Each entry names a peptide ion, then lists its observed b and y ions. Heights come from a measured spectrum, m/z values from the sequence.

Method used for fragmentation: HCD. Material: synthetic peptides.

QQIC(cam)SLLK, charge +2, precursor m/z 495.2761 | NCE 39
147.113 999 y(1)
257.124 120 b(2)
260.197 705 y(2)
310.675 22 y(5)²⁺
370.208 55 b(3)
373.281 182 y(3)
460.313 469 y(4)
620.344 794 y(5)
733.428 349 y(6)
843.439 12 b(7)
861.486 14 y(7)

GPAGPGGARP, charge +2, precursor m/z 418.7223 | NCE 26
116.071 110 y(1)
155.081 482 b(2)
226.119 265 b(3)
277.656 179 y(6)²⁺
283.140 276 b(4)
361.191 84 b(9)²⁺
390.212 209 y(9)²⁺
457.252 139 y(5)
554.305 874 y(6)
611.326 999 y(7)
682.363 736 y(8)

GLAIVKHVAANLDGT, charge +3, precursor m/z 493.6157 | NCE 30
120.066 758 y(1)
171.113 999 b(2)
177.087 406 y(2)
242.150 919 b(3)
355.234 243 b(4)
360.232 113 b(7)²⁺
409.766 84 b(8)²⁺
445.285 98 b(9)²⁺
454.302 92 b(5)
480.803 163 b(10)²⁺
537.825 669 b(11)²⁺
582.397 22 b(6)
594.367 180 b(12)²⁺
619.349 26 y(12)²⁺
651.880 279 b(13)²⁺
680.391 74 b(14)²⁺
719.456 240 b(7)
818.525 84 b(8)
889.562 70 b(9)
960.599 48 b(10)

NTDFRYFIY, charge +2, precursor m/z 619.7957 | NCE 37
182.081 958 y(1)
216.098 340 b(2)
295.165 190 y(2)
331.125 77 b(3)
399.182 28 b(6)²⁺
478.193 37 b(4)
634.294 499 b(5)
761.398 127 y(5)
797.358 603 b(6)
908.466 833 y(6)
944.426 999 b(7)
1023.493 783 y(7)
1057.510 136 b(8)
1124.541 101 y(8)

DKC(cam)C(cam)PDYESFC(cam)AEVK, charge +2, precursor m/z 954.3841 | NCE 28
147.113 252 y(1)
244.129 266 b(2)
246.181 448 y(2)
375.224 100 y(3)
404.160 585 b(3)
446.261 133 y(4)
564.190 597 b(4)
606.292 197 y(5)
661.243 26 b(5)
672.792 140 y(11)²⁺
731.757 42 b(11)²⁺
752.808 147 y(12)²⁺
753.360 132 y(6)
767.276 65 b(12)²⁺
776.270 209 b(6)
831.797 98 b(13)²⁺
832.823 238 y(13)²⁺
840.392 340 y(7)
881.331 59 b(14)²⁺
896.871 430 y(14)²⁺
939.333 138 b(7)
969.435 273 y(8)
1068.376 147 b(8)
1132.498 315 y(9)
1155.408 52 b(9)
1247.525 95 y(10)
1302.477 66 b(10)
1344.578 999 y(11)
1504.608 144 y(12)

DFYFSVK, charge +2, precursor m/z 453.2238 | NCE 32
147.113 295 y(1)
246.181 212 y(2)
263.103 174 b(2)
322.176 10 y(5)²⁺
333.213 455 y(3)
426.166 14 b(3)
480.282 548 y(4)
643.345 999 y(5)
790.413 11 y(6)

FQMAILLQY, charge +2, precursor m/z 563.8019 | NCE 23
182.081 999 y(1)
276.134 176 b(2)
310.140 546 y(2)
536.308 315 y(4)
591.296 485 b(5)
704.380 796 b(6)
817.464 354 b(7)

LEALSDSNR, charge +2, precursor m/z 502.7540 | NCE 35
175.119 534 y(1)
243.134 718 b(2)
314.171 296 b(3)
376.194 339 y(3)
491.221 171 y(4)
578.253 588 y(5)
691.337 329 y(6)
762.374 999 y(7)
891.417 203 y(8)

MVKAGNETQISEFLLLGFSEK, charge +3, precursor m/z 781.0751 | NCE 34
147.113 281 y(1)
231.116 172 b(2)
276.155 76 y(2)
363.187 331 y(3)
510.256 212 y(4)
567.277 999 y(5)
680.361 604 y(6)
730.355 183 b(7)
793.445 581 y(7)
831.403 95 b(8)
831.432 95 b(15)²⁺
906.529 335 y(8)
959.461 358 b(9)
1053.598 332 y(9)
1072.546 68 b(10)
1182.641 148 y(10)
1269.672 311 y(11)
1288.620 95 b(12)
1382.757 113 y(12)